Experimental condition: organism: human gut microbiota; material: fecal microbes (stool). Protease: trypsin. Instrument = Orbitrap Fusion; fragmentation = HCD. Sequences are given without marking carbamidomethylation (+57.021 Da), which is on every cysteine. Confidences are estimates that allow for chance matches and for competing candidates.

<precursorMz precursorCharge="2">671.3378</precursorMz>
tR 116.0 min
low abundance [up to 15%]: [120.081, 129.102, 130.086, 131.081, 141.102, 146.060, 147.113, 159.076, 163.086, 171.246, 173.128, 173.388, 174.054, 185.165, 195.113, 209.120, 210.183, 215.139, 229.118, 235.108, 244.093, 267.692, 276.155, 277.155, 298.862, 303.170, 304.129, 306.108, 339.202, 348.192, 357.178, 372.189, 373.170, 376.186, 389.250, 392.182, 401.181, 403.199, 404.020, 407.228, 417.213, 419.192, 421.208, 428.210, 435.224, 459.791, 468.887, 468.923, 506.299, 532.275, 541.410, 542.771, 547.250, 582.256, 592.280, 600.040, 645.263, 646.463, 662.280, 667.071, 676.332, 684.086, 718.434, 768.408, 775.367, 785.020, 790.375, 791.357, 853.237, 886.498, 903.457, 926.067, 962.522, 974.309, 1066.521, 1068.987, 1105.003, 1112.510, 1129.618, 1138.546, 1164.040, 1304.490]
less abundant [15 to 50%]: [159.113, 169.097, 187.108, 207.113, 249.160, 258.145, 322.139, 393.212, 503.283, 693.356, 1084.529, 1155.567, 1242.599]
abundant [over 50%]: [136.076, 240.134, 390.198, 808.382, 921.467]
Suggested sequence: VSAYIDW(kyn)INEK
Estimated confidence: 0.90
Elemental formula: C61H92N14O20
Precursor mass error: -0.1 ppm
Explained intensity: 85%
Bond coverage: 10 of 10
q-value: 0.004
Precursor neutral mass: 1340.661 Da
Fragment ions: {"y1-H2O": 129.102, "y1-NH3": 130.086, "SA-CO internal": 131.081, "Imm-Y": 136.076, "y1": 147.113, "SA internal": 159.076, "a2": 159.113, "b2-H2O": 169.097, "b2": 187.108, "AY-CO internal": 207.113, "ID internal": 229.118, "AY internal": 235.108, "b3-H2O": 240.134, "NE internal": 244.093, "YI-CO internal": 249.160, "b3": 258.145, "y2": 276.155, "YI internal": 277.155, "SAY-H2O internal": 304.129, "DW(kyn) internal": 306.108, "SAY internal": 322.139, "AYI internal": 348.192, "INE internal": 357.178, "y3-H2O": 372.189, "y3-NH3": 373.170, "y3": 390.198, "YID internal": 392.182, "a4": 393.212, "b4-H2O": 403.199, "IDW(kyn) internal": 419.192, "b4": 421.208, "SAYI internal": 435.224, "y4": 503.283, "IDW(kyn)I internal": 532.275, "y8^2": 542.771, "W(kyn)INE internal": 547.250, "YIDW(kyn) internal": 582.256, "y5-NH3": 676.332, "y5": 693.356, "y6-H2O": 790.375, "y6-NH3": 791.357, "y6": 808.382, "y7-H2O": 903.457, "y7": 921.467, "b9": 1066.521, "y8": 1084.529, "y9-NH3": 1138.546, "y9": 1155.567, "y10": 1242.599}